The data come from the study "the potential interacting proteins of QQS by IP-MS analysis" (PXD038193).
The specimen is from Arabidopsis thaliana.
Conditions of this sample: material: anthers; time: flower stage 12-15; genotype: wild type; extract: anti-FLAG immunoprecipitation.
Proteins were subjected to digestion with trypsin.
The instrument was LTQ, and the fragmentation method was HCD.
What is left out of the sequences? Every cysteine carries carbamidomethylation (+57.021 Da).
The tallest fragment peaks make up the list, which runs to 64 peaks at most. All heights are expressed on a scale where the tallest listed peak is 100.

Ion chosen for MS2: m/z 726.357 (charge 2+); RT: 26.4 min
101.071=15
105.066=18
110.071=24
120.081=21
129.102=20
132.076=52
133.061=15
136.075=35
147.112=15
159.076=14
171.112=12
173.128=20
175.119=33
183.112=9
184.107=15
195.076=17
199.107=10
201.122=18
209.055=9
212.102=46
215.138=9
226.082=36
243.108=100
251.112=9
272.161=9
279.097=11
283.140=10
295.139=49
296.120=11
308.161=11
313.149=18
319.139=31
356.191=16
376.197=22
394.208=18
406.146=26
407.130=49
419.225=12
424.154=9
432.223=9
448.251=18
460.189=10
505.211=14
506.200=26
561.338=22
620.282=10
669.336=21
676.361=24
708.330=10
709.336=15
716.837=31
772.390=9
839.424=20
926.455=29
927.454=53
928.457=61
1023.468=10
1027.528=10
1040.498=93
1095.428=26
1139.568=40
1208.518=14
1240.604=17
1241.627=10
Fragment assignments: 175.119 y1 +R, 448.251 y4 +SSV, 561.338 y5 +L, 676.361 y6 +D, 839.424 y7 +Y, 926.455 y8 +S, 1040.498 y9 +N, 1139.568 y10 +V, 1240.604 y11 +T, 669.336 y12++ +P, 212.102 b2 +NP, 313.149 b3 +T, 1023.468 y9-NH3, 195.076 b2-NH3, 295.139 b3-H2O, 296.120 b3-NH3, 394.208 b4-H2O, 184.107 a2, 136.075 immonium Y
Peptide call: NPTVNSYDLSSVR [secure]
Mods: none
Elemental formula: C61H98N18O23
Calculated mass: 1450.7052 Da
Bond coverage: 10 of 12